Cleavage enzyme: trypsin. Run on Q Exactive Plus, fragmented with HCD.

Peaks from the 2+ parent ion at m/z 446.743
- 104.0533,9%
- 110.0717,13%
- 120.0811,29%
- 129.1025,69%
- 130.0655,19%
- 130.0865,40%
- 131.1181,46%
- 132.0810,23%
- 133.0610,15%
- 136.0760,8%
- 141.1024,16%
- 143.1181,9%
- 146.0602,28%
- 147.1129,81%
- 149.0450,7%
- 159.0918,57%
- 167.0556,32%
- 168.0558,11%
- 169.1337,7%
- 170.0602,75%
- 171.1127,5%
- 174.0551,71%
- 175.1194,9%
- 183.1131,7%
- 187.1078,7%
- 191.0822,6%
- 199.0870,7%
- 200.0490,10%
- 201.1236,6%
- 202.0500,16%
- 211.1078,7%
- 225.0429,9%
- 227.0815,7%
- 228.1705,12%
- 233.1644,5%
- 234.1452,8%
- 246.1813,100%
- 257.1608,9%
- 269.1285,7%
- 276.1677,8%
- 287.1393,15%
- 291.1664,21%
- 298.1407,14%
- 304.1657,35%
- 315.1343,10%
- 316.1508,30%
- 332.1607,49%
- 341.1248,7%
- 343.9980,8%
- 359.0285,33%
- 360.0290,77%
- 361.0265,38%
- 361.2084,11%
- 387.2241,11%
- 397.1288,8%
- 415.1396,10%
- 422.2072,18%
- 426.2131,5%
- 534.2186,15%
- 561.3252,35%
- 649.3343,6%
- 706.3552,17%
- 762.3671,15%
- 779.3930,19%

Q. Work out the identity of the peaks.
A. 246.1813 [y2] | 147.1129 [y1] | 129.1025 [y1-H2O] | 332.1607 [b3] | 130.0865 [y1-NH3] | 304.1657 [a3] | 561.3252 [y5] | 316.1508 [internal ISD] | 534.2186 [b5] | 298.1407 [internal ISD-H2O] | 228.1705 [y2-H2O] | 104.0533 [M immonium] | 191.0822 [a2]

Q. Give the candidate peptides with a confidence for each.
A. M[Oxidation]AISDLVK
Match probability: 95%

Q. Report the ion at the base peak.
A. The ion y2 gives the peak at m/z 246.1813; it corresponds to the last 2 residues (VK), charge 1+.

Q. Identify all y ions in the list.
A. y1, y2 and y5.